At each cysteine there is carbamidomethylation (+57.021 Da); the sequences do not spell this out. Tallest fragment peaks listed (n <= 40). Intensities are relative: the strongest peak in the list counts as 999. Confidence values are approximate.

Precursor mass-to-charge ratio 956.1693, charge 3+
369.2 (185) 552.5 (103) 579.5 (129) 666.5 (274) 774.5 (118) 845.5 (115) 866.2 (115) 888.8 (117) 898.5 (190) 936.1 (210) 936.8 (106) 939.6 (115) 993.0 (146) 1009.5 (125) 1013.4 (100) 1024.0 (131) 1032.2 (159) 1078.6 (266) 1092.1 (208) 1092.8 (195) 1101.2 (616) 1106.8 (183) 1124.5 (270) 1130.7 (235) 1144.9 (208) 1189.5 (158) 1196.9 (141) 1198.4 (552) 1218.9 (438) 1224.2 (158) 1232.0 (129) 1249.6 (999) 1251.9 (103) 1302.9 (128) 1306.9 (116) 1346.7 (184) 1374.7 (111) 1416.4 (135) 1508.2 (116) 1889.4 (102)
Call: TTAVVPVAAS[Phospho]PGPGLVTATSETLSPLPPR - 30% or TTAVVPVAASPGPGLVTATS[Phospho]ETLSPLPPR - 30% or TTAVVPVAASPGPGLVT[Phospho]ATSETLSPLPPR - 10% or TTAVVPVAASPGPGLVTAT[Phospho]SETLSPLPPR - 5% or something unlisted - 25%
The site of the modification is ambiguous.
Fragment assignments (best match):
369.2 (185)[y3] 552.5 (103)[?] 579.5 (129)[y5] 666.5 (274)[y6] 774.5 (118)[?] 845.5 (115)[?] 866.2 (115)[?] 888.8 (117)[?] 898.5 (190)[?] 936.1 (210)[?] 936.8 (106)[?] 939.6 (115)[?] 993.0 (146)[?] 1009.5 (125)[y9] 1013.4 (100)[?] 1024.0 (131)[?] 1032.2 (159)[?] 1078.6 (266)[y10-H2O] 1092.1 (208)[?] 1092.8 (195)[?] 1101.2 (616)[b23++] 1106.8 (183)[?] 1124.5 (270)[?] 1130.7 (235)[b13-H3PO4] 1144.9 (208)[b24++] 1189.5 (158)[?] 1196.9 (141)[?] 1198.4 (552)[y24++] 1218.9 (438)[?] 1224.2 (158)[?] 1232.0 (129)[?] 1249.6 (999)[b26++] 1251.9 (103)[?] 1302.9 (128)[?] 1306.9 (116)[?] 1346.7 (184)[b28++] 1374.7 (111)[?] 1416.4 (135)[?] 1508.2 (116)[?] 1889.4 (102)[?]

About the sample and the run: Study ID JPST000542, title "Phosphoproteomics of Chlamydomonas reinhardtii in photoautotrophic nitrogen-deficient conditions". Experimental condition: organism: Chlamydomonas reinhardtii; material: cells; genotype: wild type; medium: photoautotrophic, nitrogen-deficient, air with 5% CO2. The digesting enzyme was trypsin. Instrument used: LTQ Orbitrap. Low-resolution MS/MS; allow 0.5 m/z on fragment masses.